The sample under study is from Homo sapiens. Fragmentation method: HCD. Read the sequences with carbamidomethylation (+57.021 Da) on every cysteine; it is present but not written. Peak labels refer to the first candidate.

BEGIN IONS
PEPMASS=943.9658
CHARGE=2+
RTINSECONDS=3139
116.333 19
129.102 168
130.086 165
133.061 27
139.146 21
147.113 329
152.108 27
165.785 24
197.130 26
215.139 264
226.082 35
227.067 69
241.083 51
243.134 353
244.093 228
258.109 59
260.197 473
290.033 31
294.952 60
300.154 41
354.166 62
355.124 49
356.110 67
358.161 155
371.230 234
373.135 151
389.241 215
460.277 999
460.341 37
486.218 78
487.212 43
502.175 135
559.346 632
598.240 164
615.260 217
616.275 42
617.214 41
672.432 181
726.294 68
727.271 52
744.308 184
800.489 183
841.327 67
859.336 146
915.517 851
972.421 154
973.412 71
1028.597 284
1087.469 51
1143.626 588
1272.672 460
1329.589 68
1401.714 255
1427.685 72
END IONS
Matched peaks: 129.102: y1-H2O; 130.086: y1-NH3; 147.113: y1; 215.139: a2; 243.134: b2; 244.093: int. DQ; 258.109: int. QE; 260.197: y2; 300.154: int. VAE; 355.124: int. EDQ-H2O; 358.161: b3; 371.230: y3-H2O; 373.135: int. EDQ; 389.241: y3; 460.277: y4; 486.218: b4; 559.346: y5; 598.240: b5-NH3; 615.260: b5; 672.432: y6; 726.294: b6-H2O; 744.308: b6; 800.489: y7; 841.327: b7-H2O; 859.336: b7; 915.517: y8; 972.421: b8; 1028.597: y9; 1143.626: y10; 1272.672: y11; 1401.714: y12
Peptide: LEDQEEDIDQIVAEIK (secure)
PTMs: none
Elemental formula: C80H131N19O33
Calculated mass: 1885.9157 Da
Precursor error: +0.7 ppm
Protein: Amyloid-beta A4 precursor protein-binding family A member 2 (APBA2, Q99767)
Residues the ladder does not order: L1-E2